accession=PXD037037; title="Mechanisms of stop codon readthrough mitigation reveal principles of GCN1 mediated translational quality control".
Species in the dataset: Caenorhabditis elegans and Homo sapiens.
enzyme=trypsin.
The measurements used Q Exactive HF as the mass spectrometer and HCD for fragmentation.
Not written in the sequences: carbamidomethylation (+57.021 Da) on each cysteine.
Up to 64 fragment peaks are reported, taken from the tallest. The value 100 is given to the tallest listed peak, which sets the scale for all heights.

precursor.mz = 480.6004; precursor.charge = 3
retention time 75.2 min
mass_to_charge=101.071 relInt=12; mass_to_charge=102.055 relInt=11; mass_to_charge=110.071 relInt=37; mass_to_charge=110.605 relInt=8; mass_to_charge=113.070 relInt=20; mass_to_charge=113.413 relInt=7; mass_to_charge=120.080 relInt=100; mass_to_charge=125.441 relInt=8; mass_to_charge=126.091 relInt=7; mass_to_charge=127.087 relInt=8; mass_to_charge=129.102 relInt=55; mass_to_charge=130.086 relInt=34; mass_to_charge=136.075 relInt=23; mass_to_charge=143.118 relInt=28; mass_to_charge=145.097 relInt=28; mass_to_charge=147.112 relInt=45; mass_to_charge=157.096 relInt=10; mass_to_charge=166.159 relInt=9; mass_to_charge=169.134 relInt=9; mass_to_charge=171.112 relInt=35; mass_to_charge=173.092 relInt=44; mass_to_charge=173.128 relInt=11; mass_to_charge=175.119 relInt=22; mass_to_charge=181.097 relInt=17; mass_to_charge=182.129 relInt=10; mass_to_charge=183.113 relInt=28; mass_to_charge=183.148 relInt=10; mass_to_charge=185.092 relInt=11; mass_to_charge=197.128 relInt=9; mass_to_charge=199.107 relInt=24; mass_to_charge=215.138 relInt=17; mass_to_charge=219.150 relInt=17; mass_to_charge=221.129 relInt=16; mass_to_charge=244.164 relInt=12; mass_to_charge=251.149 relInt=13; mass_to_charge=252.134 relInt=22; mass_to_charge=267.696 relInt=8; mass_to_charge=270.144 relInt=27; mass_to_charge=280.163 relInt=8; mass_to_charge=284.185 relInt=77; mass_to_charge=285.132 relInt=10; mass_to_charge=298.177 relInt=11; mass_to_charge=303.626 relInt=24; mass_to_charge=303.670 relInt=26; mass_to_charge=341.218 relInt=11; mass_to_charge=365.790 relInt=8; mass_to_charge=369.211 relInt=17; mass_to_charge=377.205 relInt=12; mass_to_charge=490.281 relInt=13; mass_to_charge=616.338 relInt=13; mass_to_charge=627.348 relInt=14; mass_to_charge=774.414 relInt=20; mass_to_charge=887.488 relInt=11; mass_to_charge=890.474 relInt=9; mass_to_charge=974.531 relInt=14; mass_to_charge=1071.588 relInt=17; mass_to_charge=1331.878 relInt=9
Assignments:
y1 +K	147.11
y3 +TE	377.21
y4 +L	490.28
y5 +H	627.35
y6 +F	774.41
y7 +I	887.49
y8 +S	974.53
y9 +P	1071.59
b2 +PT	199.11
b3 +A	270.14
b4 +V	369.21
y1-H2O	129.10
y1-NH3	130.09
b2-H2O	181.10
b3-H2O	252.13
a2	171.11
a4	341.22
int(TA-CO)	145.10
int(PS-CO)	157.10
int(VP-CO)	169.13
int(TA)	173.09
int(PS)	185.09
int(VP)	197.13
int(LT)	215.14
int(HL)	251.15
int(PSI-H2O)	280.16
int(FH)	285.13
int(PSI)	298.18
imm. E	102.06
imm. H	110.07
imm. F	120.08
Ranking: {"PTAVPSIFHLTEK": "99%"}
Theoretical neutral mass: 1438.7820 Da
Precursor mass error: -1.8 ppm
Explained intensity: 62%
Backbone bonds with an ion: 10 of 12
Protein's organism: Homo sapiens
Measured neutral mass: 1438.779 Da